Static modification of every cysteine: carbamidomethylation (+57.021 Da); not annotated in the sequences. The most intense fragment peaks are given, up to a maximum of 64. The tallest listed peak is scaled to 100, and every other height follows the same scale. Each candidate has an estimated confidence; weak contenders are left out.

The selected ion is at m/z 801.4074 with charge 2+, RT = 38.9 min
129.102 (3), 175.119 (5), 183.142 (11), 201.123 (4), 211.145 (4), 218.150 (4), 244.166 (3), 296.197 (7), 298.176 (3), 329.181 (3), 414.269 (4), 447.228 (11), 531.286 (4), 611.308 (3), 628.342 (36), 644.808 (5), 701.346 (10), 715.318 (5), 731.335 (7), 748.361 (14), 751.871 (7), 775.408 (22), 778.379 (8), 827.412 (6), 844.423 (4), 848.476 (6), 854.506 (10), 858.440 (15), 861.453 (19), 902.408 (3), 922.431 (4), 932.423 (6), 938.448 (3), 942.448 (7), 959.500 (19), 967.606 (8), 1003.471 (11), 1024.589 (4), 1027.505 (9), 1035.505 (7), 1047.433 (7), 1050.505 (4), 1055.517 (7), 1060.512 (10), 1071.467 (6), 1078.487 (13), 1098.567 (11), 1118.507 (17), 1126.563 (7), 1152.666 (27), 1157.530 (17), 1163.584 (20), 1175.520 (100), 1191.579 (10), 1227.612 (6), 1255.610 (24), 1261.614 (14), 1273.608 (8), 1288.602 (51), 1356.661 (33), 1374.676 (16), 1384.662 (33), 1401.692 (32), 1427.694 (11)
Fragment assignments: 129.102: y1-H2O, 201.123: b2, 218.150: y2, 296.197: b3-H2O, 329.181: y3-H2O, 644.808: y12²⁺, 701.346: y13²⁺, 751.871: y14²⁺, 932.423: y8, 1003.471: y9, 1118.507: y10, 1175.520: y11, 1255.610: b12, 1288.602: y12, 1356.661: a13, 1384.662: b13, 1401.692: y13
Sequences that fit:
#1 VTLLGDATYVAEEAK with a sodium ion in place of a proton (+21.982 Da); the site is not settled: probable
Protein: Phosphate acetyltransferase (PPAR00522_LOCUS16379, A0A7S0VCB8)
Residues: 295-309
Observed mass: 1600.800 Da

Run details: Source species: Polytomella sp. SAG 198.80. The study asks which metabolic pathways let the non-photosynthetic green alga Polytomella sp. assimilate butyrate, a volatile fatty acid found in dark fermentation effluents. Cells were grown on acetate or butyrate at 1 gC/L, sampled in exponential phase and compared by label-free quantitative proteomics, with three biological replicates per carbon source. Conditions of this sample: strain: SAG 198.80; material: cells; medium: HBP medium with butyrate (1 gC/L); time: exponential growth phase. Protease used: trypsin. Acquired on Q Exactive HF.